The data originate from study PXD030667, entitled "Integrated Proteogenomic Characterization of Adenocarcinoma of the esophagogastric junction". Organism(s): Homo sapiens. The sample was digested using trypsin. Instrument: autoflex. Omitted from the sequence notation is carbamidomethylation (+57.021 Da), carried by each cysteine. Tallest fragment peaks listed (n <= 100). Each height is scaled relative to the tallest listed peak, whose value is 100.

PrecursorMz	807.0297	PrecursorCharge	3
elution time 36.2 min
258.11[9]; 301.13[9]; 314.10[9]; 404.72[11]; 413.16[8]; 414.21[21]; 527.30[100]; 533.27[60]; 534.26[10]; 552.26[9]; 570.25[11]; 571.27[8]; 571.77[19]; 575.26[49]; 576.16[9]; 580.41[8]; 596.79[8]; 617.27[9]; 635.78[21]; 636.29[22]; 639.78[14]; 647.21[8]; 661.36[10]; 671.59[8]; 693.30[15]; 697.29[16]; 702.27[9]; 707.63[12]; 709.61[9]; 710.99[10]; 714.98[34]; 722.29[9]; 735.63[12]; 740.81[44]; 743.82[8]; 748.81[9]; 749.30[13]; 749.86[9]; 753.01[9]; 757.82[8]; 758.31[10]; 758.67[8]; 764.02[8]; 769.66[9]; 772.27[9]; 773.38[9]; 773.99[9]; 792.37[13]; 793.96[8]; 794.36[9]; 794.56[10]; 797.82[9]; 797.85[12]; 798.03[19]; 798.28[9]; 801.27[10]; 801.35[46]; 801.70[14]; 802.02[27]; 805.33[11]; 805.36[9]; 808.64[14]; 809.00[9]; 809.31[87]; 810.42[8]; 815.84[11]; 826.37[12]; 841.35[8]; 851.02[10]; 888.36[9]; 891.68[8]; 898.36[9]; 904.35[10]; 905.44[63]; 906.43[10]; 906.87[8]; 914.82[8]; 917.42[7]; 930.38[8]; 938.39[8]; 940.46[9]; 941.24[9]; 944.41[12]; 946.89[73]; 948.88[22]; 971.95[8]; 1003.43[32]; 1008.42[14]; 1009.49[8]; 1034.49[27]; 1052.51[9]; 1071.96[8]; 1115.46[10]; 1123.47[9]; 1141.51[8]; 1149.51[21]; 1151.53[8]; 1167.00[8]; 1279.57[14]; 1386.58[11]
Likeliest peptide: IYHLPDAESDEDED(-18.01)FKEQTR
Confidence: likely
Could also be: IYHLPDAESDEDE(-18.01)DFKEQTR (long shot)
Localization is not certain.
Protein: Septin-2 (SEPTIN2, Q15019)
Residues: 210-229
Observed mass: 2418.067 Da
Identified fragments (best match):
* 533.27 = y4
* 661.36 = y5
* 404.72 = y6++
* 905.44 = y7
* 1034.49 = y8
* 1149.51 = y9
* 575.26 = y9++
* 639.78 = y10++
* 697.29 = y11++
* 740.81 = y12++
* 805.33 = y13++
* 898.36 = y15++
* 946.89 = y16++
* 1003.43 = y17++
* 1071.96 = y18++
* 414.21 = b3
* 527.30 = b4
* 810.42 = b7
* 1141.51 = b10
* 571.27 = b10++
* 635.78 = b11++
* 693.30 = b12++
* 757.82 = b13++
* 1008.42 = b17++
* 938.39 = y16-NH3++
* 748.81 = b13-H2O++
* 801.35 = precursor-NH3+++
* 258.11 = internal EQ
* 301.13 = internal YH
* 413.16 = internal PDAE
* 636.29 = b11++ iso1
* 749.30 = b13-H2O++ iso1